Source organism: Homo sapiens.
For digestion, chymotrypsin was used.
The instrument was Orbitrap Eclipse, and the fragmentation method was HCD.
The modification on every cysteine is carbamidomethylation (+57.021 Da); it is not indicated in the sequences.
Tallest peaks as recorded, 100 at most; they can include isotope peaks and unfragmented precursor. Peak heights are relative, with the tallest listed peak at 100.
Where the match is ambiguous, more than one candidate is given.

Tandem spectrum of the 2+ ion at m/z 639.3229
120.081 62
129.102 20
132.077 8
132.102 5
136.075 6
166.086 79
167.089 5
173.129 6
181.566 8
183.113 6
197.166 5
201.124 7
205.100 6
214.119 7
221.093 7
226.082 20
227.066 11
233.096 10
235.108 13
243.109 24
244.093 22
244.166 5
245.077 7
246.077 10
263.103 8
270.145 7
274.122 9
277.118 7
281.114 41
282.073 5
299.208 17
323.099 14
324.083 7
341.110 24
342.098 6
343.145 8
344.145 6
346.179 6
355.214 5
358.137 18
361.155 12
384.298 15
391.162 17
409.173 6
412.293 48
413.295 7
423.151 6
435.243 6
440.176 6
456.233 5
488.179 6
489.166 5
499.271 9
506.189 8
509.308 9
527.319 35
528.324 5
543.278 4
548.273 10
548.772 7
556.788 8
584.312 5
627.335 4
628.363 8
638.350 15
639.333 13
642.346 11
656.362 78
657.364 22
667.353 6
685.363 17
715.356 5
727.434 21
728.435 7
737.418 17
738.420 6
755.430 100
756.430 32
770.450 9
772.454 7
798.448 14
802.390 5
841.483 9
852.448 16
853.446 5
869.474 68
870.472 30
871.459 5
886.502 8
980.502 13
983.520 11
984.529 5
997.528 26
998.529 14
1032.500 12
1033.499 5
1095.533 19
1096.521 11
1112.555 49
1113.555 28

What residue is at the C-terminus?
Phenylalanine [F].

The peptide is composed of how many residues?
Its length is 11 residues.

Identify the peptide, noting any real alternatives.
KGLIDEVNQDF (prob. 99%)

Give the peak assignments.
166.086 y1 +F; 281.114 y2 +D; 409.173 y3 +Q; 299.208 b3 +KGL; 412.293 b4 +I; 527.319 b5 +D; 656.362 b6 +E; 755.430 b7 +V; 869.474 b8 +N; 435.243 b8(2+); 997.528 b9 +Q; 499.271 b9(2+); 1112.555 b10 +D; 556.788 b10(2+); 263.103 y2-18; 391.162 y3-18; 506.189 y4-17; 509.308 b5-18; 737.418 b7-18; 852.448 b8-17; 980.502 b9-17; 1095.533 b10-17; 548.273 b10-17(2+); 384.298 a4; 628.363 a6; 727.434 a7; 841.483 a8; 214.119 int. VN; 227.066 int. DE-18; 243.109 int. NQ; 244.093 int. QD; 245.077 int. DE; 344.145 int. DEV; 358.137 int. NQD; 120.081 imm(F); 167.089 y1 M+1; 413.295 b4 M+1; 528.324 b5 M+1; 548.772 b10-17(2+) M+1; 657.364 b6 M+1; 728.435 a7 M+1; 738.420 b7-18 M+1; 756.430 b7 M+1; 853.446 b8-17 M+1; 870.472 b8 M+1; 998.529 b9 M+1; 1113.555 b10 M+1

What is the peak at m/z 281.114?
mz=281.114; ion=y2; description=the last 2 residues (DF), charge 1+

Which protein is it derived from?
Fibrinogen alpha chain (FGA, P02671), residues 71 to 81.